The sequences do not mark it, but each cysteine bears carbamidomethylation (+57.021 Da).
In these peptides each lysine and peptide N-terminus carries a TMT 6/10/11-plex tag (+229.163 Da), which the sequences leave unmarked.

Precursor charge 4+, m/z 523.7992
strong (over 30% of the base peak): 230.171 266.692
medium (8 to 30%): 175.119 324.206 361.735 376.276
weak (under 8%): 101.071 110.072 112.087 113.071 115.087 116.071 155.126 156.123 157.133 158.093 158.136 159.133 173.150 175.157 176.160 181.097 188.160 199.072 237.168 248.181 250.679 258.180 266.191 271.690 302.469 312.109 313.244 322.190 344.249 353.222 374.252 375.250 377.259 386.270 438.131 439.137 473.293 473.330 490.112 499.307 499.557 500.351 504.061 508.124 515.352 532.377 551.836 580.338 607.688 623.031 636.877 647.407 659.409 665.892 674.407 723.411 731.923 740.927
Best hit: RRPT[Phospho]LGVQLDDKR
How sure: 99%
Modifications: phosphorylation on T4 | Theoretical neutral mass: 2091.1720 Da | Precursor mass error: -2.0 ppm | Matched intensity: 65% | Neutral mass: 2091.168 Da | Stretches of unproven order: P3-T4, V7-L9
Fragment assignments: 101.071 imm Q; 112.087 imm R-NH3; 158.093 y1-NH3; 175.119 y1; 230.171 intact tag; 258.180 y2-NH3²⁺; 266.692 y2²⁺; 271.690 b2²⁺; 324.206 y3²⁺; 361.735 b4-H3PO4²⁺; 386.270 b1; 473.293 internal DK; 499.307 parent-H3PO4⁴⁺; 499.557 parent-H3PO4⁴⁺+i; 515.352 y2-NH3; 532.377 y2; 551.836 y7²⁺; 580.338 y8²⁺; 636.877 y9²⁺; 647.407 y3; 665.892 b9²⁺; 674.407 b10-H3PO4²⁺; 731.923 b11-H3PO4²⁺

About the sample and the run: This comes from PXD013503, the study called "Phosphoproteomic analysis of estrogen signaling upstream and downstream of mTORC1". Sampled organism(s): Homo sapiens. Recorded for this sample: strain: MCF-7; material: cells; mixed conditions: estrogen; estrogen plus rapamycin. Acquired on Q Exactive.